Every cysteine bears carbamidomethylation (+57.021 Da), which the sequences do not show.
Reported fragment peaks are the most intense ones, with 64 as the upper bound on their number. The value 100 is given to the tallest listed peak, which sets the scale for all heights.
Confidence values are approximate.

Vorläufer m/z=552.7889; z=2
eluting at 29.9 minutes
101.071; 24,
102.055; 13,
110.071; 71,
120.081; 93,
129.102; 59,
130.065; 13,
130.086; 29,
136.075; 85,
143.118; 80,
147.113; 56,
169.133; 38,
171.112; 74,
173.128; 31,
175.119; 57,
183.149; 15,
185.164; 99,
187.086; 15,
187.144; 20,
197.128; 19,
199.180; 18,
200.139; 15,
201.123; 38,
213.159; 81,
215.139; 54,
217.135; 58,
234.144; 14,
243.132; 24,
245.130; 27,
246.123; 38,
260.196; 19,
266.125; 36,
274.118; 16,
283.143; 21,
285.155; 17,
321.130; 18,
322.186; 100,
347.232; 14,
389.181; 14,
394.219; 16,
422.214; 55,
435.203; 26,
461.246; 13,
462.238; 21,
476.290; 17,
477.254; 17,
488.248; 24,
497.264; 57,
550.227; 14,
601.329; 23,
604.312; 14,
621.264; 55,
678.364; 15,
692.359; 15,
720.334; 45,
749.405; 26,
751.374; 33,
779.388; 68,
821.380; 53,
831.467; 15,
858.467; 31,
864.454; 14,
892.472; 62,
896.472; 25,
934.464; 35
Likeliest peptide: AVLTVADMER - high, 99%
Error: -1.1 ppm | Cleavages seen: 7 of 9 | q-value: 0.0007 | Protein match: T-complex protein 1 subunit epsilon (CCT5, P48643) | Position in protein: 192-201 | Taxon: Homo sapiens | Observed mass: 1103.563 Da | Order taken from the database: A1-V2, M8-E9
Peaks accounted for: 143.118 -> a2, 171.112 -> b2, 175.119 -> y1, 621.264 -> y5, 821.380 -> y7, 720.334 -> y6, 934.464 -> y8, 435.203 -> y3, 550.227 -> y4, 102.055 -> immonium E

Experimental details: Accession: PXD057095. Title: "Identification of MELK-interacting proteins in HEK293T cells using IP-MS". Origin (species): Homo sapiens. Sample details: strain: HEK293T; material: cell lysate; extract: anti-FLAG immunoprecipitate, 3×FLAG peptide eluate; time: 48 h after transfection. Digested with trypsin. Mass spectrometer Q Exactive HF, fragmentation HCD.